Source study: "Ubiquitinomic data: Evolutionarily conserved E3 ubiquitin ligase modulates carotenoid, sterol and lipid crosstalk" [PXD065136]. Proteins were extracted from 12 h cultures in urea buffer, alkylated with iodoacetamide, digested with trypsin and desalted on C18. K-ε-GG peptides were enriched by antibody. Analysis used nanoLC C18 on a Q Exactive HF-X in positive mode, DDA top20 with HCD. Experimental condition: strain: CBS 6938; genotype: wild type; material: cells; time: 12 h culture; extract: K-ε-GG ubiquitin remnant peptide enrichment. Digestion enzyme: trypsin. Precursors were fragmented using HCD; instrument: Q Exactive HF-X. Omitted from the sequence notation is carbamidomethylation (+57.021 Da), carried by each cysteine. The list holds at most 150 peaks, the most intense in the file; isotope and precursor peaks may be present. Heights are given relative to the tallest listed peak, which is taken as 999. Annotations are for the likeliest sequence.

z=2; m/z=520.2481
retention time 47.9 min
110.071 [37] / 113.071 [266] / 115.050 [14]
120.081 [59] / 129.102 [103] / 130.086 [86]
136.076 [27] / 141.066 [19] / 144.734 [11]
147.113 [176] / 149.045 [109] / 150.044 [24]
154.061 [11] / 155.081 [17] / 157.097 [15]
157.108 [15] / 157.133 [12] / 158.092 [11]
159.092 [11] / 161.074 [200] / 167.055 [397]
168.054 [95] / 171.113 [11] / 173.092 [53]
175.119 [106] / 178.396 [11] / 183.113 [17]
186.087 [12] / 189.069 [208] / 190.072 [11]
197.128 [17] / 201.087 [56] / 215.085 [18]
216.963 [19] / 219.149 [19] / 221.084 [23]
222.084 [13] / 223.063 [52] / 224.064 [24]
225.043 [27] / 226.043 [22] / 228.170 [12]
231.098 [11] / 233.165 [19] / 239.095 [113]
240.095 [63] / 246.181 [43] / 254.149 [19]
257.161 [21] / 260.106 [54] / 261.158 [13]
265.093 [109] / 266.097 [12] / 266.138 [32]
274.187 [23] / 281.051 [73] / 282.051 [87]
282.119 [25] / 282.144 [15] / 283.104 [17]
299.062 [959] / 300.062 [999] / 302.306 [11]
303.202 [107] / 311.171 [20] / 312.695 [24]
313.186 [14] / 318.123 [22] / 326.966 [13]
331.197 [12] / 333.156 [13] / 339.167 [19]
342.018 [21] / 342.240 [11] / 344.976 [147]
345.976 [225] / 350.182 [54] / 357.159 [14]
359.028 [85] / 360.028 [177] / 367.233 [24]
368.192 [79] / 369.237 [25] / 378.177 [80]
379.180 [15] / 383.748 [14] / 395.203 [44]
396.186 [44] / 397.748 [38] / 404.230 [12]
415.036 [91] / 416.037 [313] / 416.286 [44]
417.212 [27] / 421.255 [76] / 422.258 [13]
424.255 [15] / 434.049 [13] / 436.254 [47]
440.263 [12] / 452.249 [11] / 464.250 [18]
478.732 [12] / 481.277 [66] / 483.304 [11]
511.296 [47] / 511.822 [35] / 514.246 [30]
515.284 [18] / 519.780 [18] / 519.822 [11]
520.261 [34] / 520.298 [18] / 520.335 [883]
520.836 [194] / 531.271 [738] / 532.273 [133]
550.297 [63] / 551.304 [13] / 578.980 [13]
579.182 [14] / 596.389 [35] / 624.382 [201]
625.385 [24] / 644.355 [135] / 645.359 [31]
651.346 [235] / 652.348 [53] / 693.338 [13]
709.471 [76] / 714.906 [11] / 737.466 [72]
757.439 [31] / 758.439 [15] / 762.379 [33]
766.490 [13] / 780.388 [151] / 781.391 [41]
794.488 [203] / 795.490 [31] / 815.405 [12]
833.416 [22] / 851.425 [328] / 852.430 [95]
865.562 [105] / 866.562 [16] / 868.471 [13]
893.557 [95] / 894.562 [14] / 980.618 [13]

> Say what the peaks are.
imm. F = 120.081, y1-H2O = 157.108, y1-NH3 = 158.092, a2 = 161.074, y1 = 175.119, b2 = 189.069, b2 13C = 190.072, y2-NH3 = 257.161, b3 = 260.106, y2 = 274.187, y3-NH3 = 404.230, y7-H2O++ = 417.212, y3 = 421.255, y3 13C = 422.258, y4 = 550.297, y4 13C = 551.304, y5 = 651.346, y5 13C = 652.348, y6-H2O = 762.379, y6 = 780.388, y6 13C = 781.391, y7-H2O = 833.416, y7 = 851.425, y7 13C = 852.430

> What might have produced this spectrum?
- GMAETEFVR | 0.99
Further peaks fit a co-eluting peptide: RGSPLLIGVK/2 at m/z 520.34, with y1 = 147.113, y2 = 246.181, y3 = 303.202, y4 = 416.286, b5 = 511.296, b6 = 624.382, b7 = 737.466, b8 = 794.488, b9 = 893.557